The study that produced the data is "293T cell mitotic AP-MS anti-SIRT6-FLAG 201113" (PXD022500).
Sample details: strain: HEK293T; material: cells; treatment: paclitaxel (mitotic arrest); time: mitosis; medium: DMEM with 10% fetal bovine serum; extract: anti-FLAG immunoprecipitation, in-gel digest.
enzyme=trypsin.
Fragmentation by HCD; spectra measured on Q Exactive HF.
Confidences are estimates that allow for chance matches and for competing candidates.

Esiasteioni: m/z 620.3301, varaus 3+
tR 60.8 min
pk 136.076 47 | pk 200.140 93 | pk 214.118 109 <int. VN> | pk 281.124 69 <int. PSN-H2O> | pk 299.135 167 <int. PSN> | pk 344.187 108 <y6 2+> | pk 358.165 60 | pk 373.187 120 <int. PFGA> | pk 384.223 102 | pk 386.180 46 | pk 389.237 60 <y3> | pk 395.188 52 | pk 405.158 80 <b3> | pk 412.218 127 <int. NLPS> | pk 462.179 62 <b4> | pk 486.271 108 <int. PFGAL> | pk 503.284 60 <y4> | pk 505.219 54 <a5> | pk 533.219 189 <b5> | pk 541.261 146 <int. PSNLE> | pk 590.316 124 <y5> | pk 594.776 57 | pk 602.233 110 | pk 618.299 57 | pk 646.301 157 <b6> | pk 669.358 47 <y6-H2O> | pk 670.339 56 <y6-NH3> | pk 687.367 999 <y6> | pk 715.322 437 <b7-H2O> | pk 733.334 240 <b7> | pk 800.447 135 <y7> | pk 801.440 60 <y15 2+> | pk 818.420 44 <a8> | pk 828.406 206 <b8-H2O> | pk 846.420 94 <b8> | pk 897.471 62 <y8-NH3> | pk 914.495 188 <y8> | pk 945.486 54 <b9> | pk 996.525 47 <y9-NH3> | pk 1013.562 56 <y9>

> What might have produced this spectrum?
1) C(+57.02)PFGALSIVNLPSNLEK [0.99]